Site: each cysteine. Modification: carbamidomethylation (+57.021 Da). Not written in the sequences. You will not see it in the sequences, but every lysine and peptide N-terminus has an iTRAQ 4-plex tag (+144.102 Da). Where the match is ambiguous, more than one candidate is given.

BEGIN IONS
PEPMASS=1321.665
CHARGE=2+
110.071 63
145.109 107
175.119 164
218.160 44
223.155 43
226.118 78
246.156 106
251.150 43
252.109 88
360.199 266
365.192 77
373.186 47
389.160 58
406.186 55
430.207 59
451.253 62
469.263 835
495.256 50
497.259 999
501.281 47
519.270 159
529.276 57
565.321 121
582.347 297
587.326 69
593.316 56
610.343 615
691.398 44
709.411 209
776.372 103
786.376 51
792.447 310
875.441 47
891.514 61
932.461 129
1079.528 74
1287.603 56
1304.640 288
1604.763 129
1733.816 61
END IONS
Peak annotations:
- 497.259: b3+
- 469.263: a3+
- 610.343: b4+
- 792.447: b6-H2O+
- 582.347: a4+
- 1304.640: y12+
- 360.199: b2+
- 709.411: b5+
- 175.119: y1+
- 519.270: y4+
- 932.461: y9+
- 1604.763: y15+
- 145.109: cleaved tag
- 246.156: b1+
- 776.372: y7+
- 252.109: int NH
- 226.118: int PQ
- 365.192: int NHL
- 1079.528: y10+
- 110.071: immonium H
- 1733.816: y16+
- 891.514: b7-H2O+
- 430.207: int PQFG
- 389.160: y3-NH3+
- 529.276: int PQFGV
- 593.316: b4-NH3+
- 1287.603: y12-NH3+
- 406.186: y3+
- 373.186: int PQF
- 875.441: y8+
- 218.160: a1+
- 691.398: b5-H2O+
- 251.150: int HL
- 223.155: int HL-CO
Top candidate: TNHLVTVEGGWPQFGVGAEICAR
How sure: near certain
Modified residues: only the fixed ones
Elemental formula: C114[13C]3H180N33[15N]O34S
Calculated monoisotopic mass: 2641.3193 Da
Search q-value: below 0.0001
Protein: Pyruvate dehydrogenase E1 component subunit beta, mitochondrial (Pdhb, Q9D051)

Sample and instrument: Species: Mus musculus. The sample: material: sperm; itraq mix: Cmtm4 knockout and wild type. The peptides result from digestion with trypsin. Acquisition was done on Q Exactive.